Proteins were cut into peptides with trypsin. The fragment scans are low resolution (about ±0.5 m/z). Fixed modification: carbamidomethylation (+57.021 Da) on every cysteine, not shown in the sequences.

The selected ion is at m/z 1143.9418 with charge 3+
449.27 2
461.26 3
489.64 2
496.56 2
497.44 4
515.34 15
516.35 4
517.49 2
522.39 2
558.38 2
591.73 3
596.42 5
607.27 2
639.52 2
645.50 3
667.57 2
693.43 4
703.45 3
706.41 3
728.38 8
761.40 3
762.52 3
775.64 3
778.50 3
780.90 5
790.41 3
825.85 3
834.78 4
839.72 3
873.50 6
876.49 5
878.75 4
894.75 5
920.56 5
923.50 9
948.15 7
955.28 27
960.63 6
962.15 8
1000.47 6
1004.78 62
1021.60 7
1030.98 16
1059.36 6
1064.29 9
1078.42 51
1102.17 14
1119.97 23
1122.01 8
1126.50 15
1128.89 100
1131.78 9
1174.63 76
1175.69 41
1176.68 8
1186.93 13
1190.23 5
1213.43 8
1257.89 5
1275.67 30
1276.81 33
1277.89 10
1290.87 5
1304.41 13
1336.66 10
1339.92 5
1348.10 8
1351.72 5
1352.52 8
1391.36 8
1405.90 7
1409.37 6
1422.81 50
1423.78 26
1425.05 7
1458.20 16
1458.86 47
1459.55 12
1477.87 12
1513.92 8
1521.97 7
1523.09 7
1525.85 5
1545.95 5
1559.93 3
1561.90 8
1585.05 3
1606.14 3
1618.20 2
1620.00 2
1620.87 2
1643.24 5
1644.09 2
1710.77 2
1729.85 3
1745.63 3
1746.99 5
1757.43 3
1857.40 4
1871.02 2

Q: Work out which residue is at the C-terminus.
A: Lysine, written K.

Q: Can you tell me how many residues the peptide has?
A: 31 residues long.

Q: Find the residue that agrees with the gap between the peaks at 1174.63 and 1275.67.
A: gap=101.04; residue=threonine (T); residue mass=101.05

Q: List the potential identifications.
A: IHKLVIANALIEDEGEYVFTPDAYNVPLSAK
Probability: 0.99

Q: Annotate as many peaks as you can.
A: y5 515.34, y5 iso1 516.35, y6-H2O 596.42, y7 728.38, y14 2+ 761.40, b7 775.64, b17 2+ 955.28, b9 960.63, y18 2+ 1000.47, b18 2+ 1004.78, b19 2+ 1078.42, b20-H2O 2+ or b20-NH3 2+ 1119.97, b20 2+ 1128.89, y11 1174.63, y11 iso1 1175.69, b11 1186.93, y12 1275.67, b24 2+ 1351.72, y13 1422.81, y13 iso1 1423.78, b26 2+ 1458.20, b14 1559.93, y17 1871.02

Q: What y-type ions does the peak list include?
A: y5, y7, y11, y12, y13, y14, y17 and y18.

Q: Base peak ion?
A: Identity of m/z 1128.89: b20 2+ - the first 20 residues (IHKLVIANALIEDEGEYVFT), charge 2+.

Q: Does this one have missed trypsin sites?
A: 1, after K3.

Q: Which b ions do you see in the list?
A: b7, b9, b11, b14, b17, b18, b19, b20, b24 and b26.